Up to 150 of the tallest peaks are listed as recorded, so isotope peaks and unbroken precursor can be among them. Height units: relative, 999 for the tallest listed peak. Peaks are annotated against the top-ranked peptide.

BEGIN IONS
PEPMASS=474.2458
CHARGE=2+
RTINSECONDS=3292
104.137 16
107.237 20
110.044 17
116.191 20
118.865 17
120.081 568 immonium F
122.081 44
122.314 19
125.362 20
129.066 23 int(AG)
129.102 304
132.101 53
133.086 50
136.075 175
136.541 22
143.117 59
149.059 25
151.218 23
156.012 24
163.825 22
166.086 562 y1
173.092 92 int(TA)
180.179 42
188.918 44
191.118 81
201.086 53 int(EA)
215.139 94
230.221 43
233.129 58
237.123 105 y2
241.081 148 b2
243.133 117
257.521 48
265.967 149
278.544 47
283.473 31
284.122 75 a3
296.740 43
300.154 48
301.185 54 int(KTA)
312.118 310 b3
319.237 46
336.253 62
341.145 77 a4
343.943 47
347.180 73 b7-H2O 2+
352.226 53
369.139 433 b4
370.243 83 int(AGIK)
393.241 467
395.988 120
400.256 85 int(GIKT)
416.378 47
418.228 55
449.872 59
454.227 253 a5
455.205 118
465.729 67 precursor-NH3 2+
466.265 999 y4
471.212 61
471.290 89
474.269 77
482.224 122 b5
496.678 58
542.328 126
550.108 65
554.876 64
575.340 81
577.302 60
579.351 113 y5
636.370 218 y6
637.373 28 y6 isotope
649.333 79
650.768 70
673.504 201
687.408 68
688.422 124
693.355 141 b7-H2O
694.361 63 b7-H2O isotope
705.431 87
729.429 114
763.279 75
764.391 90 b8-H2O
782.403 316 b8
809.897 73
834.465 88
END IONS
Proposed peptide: [-17.0265]-QEAGIKTAF
Est. probability: 99%
PTMs: cyclisation to pyroglutamate on the N-terminus | Monoisotopic mass: 946.4760 Da | Precursor error: +1.1 ppm | Intensity explained: 53% | Cleavages seen: 6 of 8 | Source protein: Bifunctional phosphoribosylaminoimidazole carboxylase/phosphoribosylaminoimidazole succinocarboxamide synthetase (PAICS, P22234) | Position in protein: 69-77 | Protein's organism: Homo sapiens | Measured neutral mass: 946.477 Da | Residues whose order the peaks leave open: Q1-E2, K6-T7

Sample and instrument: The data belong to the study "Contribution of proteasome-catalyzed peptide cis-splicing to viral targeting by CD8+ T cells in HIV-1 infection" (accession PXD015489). Taxon: Homo sapiens. Recorded for this sample: strain: C8166; material: T cell line cells; treatment: HIV-1 IIIB infection; extract: HLA class I-bound peptides (W6/32 immunoprecipitation). Peptides analyzed as is, no protease digest. MS used: Orbitrap Fusion Lumos.